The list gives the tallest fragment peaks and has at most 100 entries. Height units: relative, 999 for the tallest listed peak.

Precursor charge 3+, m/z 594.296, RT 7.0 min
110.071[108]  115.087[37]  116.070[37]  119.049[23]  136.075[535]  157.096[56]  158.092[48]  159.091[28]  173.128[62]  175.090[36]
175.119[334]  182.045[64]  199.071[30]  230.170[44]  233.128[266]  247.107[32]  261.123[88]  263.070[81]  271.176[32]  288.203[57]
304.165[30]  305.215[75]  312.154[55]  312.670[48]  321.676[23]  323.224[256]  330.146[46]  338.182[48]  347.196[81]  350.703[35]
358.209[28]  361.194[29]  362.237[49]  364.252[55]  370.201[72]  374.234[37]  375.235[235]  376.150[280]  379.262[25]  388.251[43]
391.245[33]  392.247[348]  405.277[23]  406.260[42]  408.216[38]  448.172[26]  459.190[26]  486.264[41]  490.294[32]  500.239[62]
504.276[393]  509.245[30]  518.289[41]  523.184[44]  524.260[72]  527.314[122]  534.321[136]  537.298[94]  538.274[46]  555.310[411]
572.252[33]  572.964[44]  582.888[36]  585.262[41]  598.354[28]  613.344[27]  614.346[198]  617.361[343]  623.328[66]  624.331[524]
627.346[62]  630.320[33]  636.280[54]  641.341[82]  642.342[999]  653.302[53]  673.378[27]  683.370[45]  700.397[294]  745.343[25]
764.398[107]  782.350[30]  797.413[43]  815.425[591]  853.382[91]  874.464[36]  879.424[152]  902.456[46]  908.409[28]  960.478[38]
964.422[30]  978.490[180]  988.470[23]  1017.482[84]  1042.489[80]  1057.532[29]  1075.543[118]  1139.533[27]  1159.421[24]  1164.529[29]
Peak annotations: 175.119 = y1 | 288.203 = y2 | 375.235 = y3 | 504.276 = y4 | 617.361 = y5 | 764.398 = y6 | 879.424 = y7 | 1042.489 = y8 | 1139.533 = y9 | 392.247 = b1 | 555.310 = b2 | 642.342 = b3 | 902.456 = b5 | 1017.482 = b6 | 1164.529 = b7 | 158.092 = y1-NH3 | 271.176 = y2-NH3 | 358.209 = y3-NH3 | 486.264 = y4-H2O | 700.397 = y6-CH4SO | 815.425 = y7-CH4SO | 978.490 = y8-CH4SO | 1075.543 = y9-CH4SO | 537.298 = b2-H2O | 624.331 = b3-H2O | 364.252 = a1 | 527.314 = a2 | 614.346 = a3 | 874.464 = a5 | 572.964 = parent-CH4SO+++ | 233.128 = PY-CO internal | 261.123 = PY internal | 263.070 = DM(+15.99) internal | 376.150 = PYD internal | 523.184 = PYDM(+15.99) internal | 136.075 = immonium Y | 305.215 = intact tag
Hits:
1) (+304.21)-SYSPYDM(+15.99)LESIR 0.99
Mods: a TMTpro tag on the N-terminus and oxidation on M7 | Formula: C72[13C]7H122N16[15N]2O26S | Share of listed intensity explained: 71% | Cleavages seen: 11 of 11 | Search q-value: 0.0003 | Order not shown by the fragments: none

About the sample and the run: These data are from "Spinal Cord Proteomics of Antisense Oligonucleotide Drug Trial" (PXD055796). Sample origin: Homo sapiens. Experimental condition: run type: fraction series; material: spinal cord tissue; extract: high-pH reversed-phase peptide fraction; fraction: 62. Protein cleavage by trypsin. Mass spectrometer Orbitrap Astral, fragmentation HCD.